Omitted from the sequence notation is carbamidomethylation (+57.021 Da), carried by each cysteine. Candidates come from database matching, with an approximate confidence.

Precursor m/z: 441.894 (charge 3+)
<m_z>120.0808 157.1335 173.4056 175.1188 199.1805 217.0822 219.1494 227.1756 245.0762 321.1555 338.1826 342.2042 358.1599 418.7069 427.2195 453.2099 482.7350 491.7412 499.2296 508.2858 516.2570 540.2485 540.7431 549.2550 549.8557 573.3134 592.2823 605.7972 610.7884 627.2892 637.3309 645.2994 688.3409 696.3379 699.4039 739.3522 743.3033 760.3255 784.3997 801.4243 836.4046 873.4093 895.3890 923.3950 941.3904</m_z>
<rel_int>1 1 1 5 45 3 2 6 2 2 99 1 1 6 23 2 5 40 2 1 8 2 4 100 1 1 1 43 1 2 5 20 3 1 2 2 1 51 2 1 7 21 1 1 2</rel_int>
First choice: LIDEPFRDYR
Conf.: 0.99
Share of listed intensity explained: 77%
Source protein: DNA polymerase III subunit beta (dnaN, A0A0D8FT37)
Organism: Ferrimicrobium acidiphilum
Measured neutral mass: 1322.660 Da
Residues the ladder does not order: P5-R7
Fragment matches:
- y8²⁺, 549.26
- y2, 338.18
- a2, 199.18
- y9²⁺, 605.80
- y7²⁺, 491.74
- y6²⁺, 427.22
- int(PFRD), 516.26
- y6-NH3, 836.40
- y6-NH3²⁺, 418.71
- b2, 227.18
- y7-H2O²⁺, 482.74
- y1, 175.12
- y8-NH3²⁺, 540.74
- int(DE-CO), 217.08
- y8-H2O²⁺, 540.25
- y5-NH3, 739.35
- y2-NH3, 321.16
- y3, 453.21
- int(DE), 245.08
- y4-NH3, 592.28
- imm F, 120.08
- b3, 342.20
- int(IDE), 358.16

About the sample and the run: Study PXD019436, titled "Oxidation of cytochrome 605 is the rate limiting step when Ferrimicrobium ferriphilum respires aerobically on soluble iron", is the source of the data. Source organism: Ferrimicrobium acidiphilum DSM 19497. Recorded for this sample: strain: DSM 19497; material: cells. Cleavage enzyme: trypsin. Instrument: Orbitrap Fusion (fragmentation by HCD).